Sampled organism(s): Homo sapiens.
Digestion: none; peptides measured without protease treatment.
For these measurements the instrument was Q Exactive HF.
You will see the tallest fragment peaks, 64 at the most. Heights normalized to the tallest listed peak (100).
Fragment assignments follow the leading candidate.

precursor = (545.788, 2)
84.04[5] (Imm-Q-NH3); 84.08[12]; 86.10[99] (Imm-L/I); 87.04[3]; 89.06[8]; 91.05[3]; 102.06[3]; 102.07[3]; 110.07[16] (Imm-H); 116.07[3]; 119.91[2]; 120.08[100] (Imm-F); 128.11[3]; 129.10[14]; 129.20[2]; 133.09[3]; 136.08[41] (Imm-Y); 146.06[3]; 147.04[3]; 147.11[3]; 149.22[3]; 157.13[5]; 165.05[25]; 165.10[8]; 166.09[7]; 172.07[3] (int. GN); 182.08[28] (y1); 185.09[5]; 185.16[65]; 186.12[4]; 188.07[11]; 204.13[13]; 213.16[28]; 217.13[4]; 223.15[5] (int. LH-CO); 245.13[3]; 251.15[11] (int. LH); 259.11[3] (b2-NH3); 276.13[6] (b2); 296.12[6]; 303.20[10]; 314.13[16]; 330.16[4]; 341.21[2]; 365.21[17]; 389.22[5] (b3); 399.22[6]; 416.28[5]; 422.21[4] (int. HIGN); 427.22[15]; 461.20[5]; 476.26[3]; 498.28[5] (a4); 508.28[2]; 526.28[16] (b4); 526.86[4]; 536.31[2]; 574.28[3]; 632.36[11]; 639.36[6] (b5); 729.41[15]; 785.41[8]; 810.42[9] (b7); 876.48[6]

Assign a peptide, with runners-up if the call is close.
1. FQLHIGNVY - 99%

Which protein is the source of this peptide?
HAUS augmin-like complex subunit 6 (HAUS6, Q7Z4H7), residues 289 to 297.